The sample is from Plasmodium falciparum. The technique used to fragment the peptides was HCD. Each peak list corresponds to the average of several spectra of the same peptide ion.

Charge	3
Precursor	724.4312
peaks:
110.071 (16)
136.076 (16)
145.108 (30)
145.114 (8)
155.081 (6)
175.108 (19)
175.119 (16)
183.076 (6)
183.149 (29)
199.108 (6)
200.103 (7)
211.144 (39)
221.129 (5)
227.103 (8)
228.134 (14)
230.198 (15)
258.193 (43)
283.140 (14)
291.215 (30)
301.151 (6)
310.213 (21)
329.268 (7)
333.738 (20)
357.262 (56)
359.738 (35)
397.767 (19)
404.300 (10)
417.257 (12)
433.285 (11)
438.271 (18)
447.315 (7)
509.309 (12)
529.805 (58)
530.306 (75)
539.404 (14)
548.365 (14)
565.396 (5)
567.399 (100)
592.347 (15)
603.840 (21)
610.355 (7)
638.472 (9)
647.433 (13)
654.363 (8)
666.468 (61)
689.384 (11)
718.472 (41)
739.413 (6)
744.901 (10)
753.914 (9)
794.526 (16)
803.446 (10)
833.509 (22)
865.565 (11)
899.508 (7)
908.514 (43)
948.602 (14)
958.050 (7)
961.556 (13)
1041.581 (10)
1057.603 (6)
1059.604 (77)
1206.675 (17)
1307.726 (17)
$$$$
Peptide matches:
1. [iTRAQ4plex]-LVPLVQATFPENAVTK[iTRAQ4plex]R (prob. 99%)
Monoisotopic mass: 2170.2718 Da
Backbone bonds with an ion: 13 of 16
Fragment ions: 567.399 [b4] | 530.306 [y8++ iso1] | 666.468 [b5] | 529.805 [y8++] | 357.262 [b2] | 258.193 [b1] | 718.472 [y5] | 211.144 [internal-PL] | 359.738 [y5++] | 145.108 [cleaved tag] | 183.149 [internal-PL-CO] | 310.213 [internal-VPL] | 438.271 [internal-PLVQ] | 794.526 [b6] | 175.119 [y1] | 230.198 [a1] | 228.134 [internal-VQ] | 539.404 [a4] | 948.602 [b8-H2O] | 283.140 [internal-QAT-H2O] | 548.365 [y3] | 961.556 [y7] | 647.433 [y4] | 509.309 [internal-PLVQA] | 865.565 [b7] | 689.384 [y11++] | 744.901 [y12-NH3++] | 1041.581 [y8-NH3] | 638.472 [a5] | 227.103 [internal-PE] | 200.103 [internal-QA] | 610.355 [internal-PLVQAT] | 447.315 [y2] | 329.268 [a2] | 899.508 [y15-NH3++] | 199.108 [internal-PE-CO] | 301.151 [internal-QAT]